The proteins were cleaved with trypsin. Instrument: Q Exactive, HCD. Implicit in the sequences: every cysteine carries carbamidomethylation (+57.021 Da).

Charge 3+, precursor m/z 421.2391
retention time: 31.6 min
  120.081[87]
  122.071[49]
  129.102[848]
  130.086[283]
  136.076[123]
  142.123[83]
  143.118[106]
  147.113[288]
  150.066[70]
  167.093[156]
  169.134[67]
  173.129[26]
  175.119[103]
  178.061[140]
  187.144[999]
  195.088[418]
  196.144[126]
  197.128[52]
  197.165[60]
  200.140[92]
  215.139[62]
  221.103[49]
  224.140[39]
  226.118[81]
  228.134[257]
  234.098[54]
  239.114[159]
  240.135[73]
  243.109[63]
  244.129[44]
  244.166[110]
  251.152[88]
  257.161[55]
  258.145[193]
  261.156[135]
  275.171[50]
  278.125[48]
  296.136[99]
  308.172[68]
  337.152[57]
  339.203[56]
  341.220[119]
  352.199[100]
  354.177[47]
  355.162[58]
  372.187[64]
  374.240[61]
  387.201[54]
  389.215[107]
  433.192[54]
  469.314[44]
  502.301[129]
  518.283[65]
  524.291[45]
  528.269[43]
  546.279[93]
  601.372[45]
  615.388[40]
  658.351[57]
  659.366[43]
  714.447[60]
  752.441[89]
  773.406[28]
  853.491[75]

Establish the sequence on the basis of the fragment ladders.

Precursor: m/z 421.2391; charge: 3+; neutral mass: 1260.695 Da.

Take water plus a proton (19.018) as the start and read the y series from the C-terminus:
y1 147.113: +128.095 = K
y2 275.171: +128.058 = Q
y3 389.215: +114.044 = N
y4 502.301: +113.086 = L/I
y5 615.388: +113.087 = L/I
y6 752.441: +137.053 = H
y7 853.491: +101.050 = T
Remaining mass between the last y ion and MH+: 408.21 = residues left unassigned

These singly charged ions give only part of the sequence: (408.21 Da)THLLNQK. Mass does not tell L from I, so L stands for either.

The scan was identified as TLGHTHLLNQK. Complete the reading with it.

TLGH accounts for the 408.21 gap (calc. 408.212).
Calculated mass 1260.694 Da; observed 1260.695 Da.

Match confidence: confident
Labelled peaks:
* 147.113 = y1
* 275.171 = y2
* 389.215 = y3
* 502.301 = y4
* 615.388 = y5
* 752.441 = y6
* 853.491 = y7
* 524.291 = y9++
* 215.139 = b2
* 129.102 = y1-H2O
* 130.086 = y1-NH3
* 257.161 = y2-H2O
* 258.145 = y2-NH3
* 372.187 = y3-NH3
* 197.128 = b2-H2O
* 187.144 = a2
* 244.166 = a3
* 278.125 = int GHT-H2O
* 296.136 = int GHT
* 308.172 = int LGH
* 341.220 = int LLN
* 352.199 = int THL
* 433.192 = int GHTH